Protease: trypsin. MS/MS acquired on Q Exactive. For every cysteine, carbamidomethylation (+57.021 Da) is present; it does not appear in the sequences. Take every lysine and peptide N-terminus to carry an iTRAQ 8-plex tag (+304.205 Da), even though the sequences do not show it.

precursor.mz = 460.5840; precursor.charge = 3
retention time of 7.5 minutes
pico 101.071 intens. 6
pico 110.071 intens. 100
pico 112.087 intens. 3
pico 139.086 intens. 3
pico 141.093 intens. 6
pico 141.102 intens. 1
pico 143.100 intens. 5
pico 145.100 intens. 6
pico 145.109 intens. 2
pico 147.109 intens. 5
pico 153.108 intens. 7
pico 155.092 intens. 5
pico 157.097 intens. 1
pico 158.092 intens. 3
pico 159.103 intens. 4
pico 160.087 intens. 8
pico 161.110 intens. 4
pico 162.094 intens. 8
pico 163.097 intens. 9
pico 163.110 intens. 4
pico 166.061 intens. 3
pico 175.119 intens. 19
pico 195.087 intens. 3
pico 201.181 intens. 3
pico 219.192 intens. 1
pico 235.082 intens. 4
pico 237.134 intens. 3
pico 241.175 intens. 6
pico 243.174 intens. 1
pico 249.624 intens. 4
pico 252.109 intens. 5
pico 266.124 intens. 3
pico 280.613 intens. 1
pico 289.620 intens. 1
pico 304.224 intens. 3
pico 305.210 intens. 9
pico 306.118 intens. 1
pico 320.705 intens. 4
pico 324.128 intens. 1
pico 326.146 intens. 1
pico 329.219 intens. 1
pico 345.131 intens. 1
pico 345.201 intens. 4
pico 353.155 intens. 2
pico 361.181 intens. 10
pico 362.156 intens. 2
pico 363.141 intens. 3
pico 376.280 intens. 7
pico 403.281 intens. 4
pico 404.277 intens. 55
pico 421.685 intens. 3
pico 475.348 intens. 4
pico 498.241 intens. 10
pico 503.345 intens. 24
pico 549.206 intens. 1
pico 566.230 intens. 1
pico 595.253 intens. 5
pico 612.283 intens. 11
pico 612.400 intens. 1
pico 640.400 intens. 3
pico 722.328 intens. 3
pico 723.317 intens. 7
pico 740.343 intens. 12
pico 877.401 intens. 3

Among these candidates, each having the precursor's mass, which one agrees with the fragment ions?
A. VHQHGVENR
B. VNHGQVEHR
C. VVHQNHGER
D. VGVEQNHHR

C = VVHQNHGER. How many b and y ions does each candidate match? 2 for A, 2 for B, 11 for C and 2 for D.

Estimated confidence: almost certain, 99%
Fragment matches: 110.071 = immonium H, 404.277 = b1, 503.345 = b2, 175.119 = y1, 740.343 = y6, 612.283 = y5, 361.181 = y3, 498.241 = y4, 305.210 = tag ion, 723.317 = y6-NH3, 376.280 = a1, 101.071 = immonium Q, 252.109 = int(NH), 595.253 = y5-NH3, 249.624 = y4²⁺, 320.705 = b3²⁺, 475.348 = a2, 266.124 = int(HQ), 195.087 = int(HG), 158.092 = y1-NH3, 112.087 = immonium R-NH3, 640.400 = b3, 877.401 = y7, 722.328 = y6-H2O, 237.134 = int(VH), 306.118 = int(HGE-H2O), 324.128 = int(HGE)